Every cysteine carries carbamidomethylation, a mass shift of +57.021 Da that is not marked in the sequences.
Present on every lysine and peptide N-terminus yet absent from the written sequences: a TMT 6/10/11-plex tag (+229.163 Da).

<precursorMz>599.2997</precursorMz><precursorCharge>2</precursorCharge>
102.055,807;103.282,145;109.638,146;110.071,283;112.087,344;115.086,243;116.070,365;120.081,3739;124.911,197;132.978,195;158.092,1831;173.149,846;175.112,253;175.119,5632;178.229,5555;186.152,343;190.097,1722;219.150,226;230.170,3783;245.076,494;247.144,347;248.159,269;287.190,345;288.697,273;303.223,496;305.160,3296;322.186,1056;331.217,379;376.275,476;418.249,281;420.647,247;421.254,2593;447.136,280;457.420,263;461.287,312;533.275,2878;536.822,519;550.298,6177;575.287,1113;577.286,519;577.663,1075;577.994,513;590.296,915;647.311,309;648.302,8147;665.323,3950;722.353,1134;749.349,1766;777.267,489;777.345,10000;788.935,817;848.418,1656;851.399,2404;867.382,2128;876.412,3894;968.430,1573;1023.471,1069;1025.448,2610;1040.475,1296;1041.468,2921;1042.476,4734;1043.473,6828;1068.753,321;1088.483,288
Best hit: TSDDEVFR - almost certain
Modifications: only the fixed ones
Elemental formula: C48[13C]4H81N12[15N]O19
Theoretical neutral mass: 1196.5876 Da
Intensity explained: 62%
Backbone bonds with an ion: 7 of 7
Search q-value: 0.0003
Organism: Rattus norvegicus
Precursor neutral mass: 1196.585 Da
Stretches of unproven order: none
Marked peaks: Imm-E at 102.055 | Imm-R-NH3 at 112.087 | Imm-F at 120.081 | y(1)-NH3 at 158.092 | y(1) at 175.119 | int(VF-CO) at 219.150 | tag ion at 230.170 | int(DE) at 245.076 | int(VF) at 247.144 | a(1) at 303.223 | y(2)-NH3 at 305.160 | y(2) at 322.186 | b(1) at 331.217 | b(2) at 418.249 | y(3) at 421.254 | int(SDDE) at 447.136 | b(3) at 533.275 | y(4) at 550.298 | precursor-H2O 2+ at 590.296 | y(5)-H2O at 647.311 | b(4) at 648.302 | y(5) at 665.323 | a(5) at 749.349 | b(5) at 777.345 | a(6) at 848.418 | y(7) at 867.382 | b(6) at 876.412 | b(7) at 1023.471

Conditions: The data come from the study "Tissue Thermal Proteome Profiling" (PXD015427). organism=Rattus norvegicus. The sample was digested using trypsin. For these measurements the instrument was Q Exactive and fragmentation was done by HCD.